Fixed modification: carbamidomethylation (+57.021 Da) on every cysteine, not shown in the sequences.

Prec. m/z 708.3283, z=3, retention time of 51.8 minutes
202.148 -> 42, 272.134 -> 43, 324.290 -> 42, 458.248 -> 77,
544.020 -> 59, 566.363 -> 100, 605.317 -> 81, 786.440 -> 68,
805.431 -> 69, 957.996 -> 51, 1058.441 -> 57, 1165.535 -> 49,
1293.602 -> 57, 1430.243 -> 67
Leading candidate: M[Oxidation]RPEDIDAGGMETVFPWR 40%; MRPEDIDAGGM[Oxidation]ETVFPWR 20%
Measured neutral mass: 2121.963 Da
Peaks accounted for (first sequence): {"y3": 458.248, "y4": 605.317, "y6": 805.431, "b10": 1058.441}

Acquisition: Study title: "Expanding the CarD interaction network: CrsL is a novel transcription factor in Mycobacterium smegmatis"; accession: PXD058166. The material is from Mycolicibacterium smegmatis. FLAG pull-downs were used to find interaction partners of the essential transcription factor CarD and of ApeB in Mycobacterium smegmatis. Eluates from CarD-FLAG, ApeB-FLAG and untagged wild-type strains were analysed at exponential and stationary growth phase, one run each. Sample details: material: cells; genotype: wild type (untagged); time: stationary phase (24 h); medium: Middlebrook 7H9 with 0.2% glycerol and 0.05% Tween 80; extract: anti-FLAG immunoprecipitation eluate. The digest was prepared with trypsin. Mass spectrometer Orbitrap Fusion Lumos, fragmentation HCD.